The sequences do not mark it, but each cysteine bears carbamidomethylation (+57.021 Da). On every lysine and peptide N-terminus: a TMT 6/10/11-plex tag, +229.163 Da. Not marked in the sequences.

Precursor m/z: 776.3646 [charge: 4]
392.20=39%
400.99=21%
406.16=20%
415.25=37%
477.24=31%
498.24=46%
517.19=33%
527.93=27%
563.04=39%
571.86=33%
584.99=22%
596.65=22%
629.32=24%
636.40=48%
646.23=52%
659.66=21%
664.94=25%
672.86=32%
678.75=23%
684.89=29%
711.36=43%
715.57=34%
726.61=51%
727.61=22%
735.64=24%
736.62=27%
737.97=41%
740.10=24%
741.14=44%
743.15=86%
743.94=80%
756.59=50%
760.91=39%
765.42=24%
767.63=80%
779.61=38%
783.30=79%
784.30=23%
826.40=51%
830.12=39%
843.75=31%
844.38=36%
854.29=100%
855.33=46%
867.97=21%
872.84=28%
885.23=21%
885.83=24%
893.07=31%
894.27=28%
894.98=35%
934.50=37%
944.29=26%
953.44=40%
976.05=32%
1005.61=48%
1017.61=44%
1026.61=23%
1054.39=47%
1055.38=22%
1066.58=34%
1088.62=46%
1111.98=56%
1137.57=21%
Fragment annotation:
- y7, 854.29
- y6, 783.30
- y5, 646.23
- b10-H3PO4^2+, 636.40
- y17^2+, 1005.61
- y9, 1054.39
- y7 isotope, 855.33
- b8-H3PO4^2+, 498.24
- y8, 953.44
- b9-H3PO4^2+, 571.86
- y4, 517.19
- b16-H3PO4^2+, 976.05
- b14^2+, 893.07
- y9^2+, 527.93
- b11-H3PO4^2+, 664.94
- b17-H3PO4^2+, 1026.61
- y6 isotope, 784.30
- y9 isotope, 1055.38
- y11^2+, 659.66
- b6-H3PO4^2+, 406.16
Rank 1: RAPSTS[+79.9663]PSFEGTQETYTVAHEENVR
ID confidence: moderate
Other candidates: RAPSTSPS[+79.9663]FEGTQETYTVAHEENVR - very low; RAPS[+79.9663]TSPSFEGTQETYTVAHEENVR - very low; RAPST[+79.9663]SPSFEGTQETYTVAHEENVR - very low
The site of the modification is ambiguous.
Protein's organism: Homo sapiens

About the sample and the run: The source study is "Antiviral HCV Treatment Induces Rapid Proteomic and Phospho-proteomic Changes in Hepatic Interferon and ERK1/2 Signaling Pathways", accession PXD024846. In terms of species, the sample is from Homo sapiens. The spectra were recorded on Orbitrap Fusion. Fragment masses are of low resolution, good to about 0.5 m/z.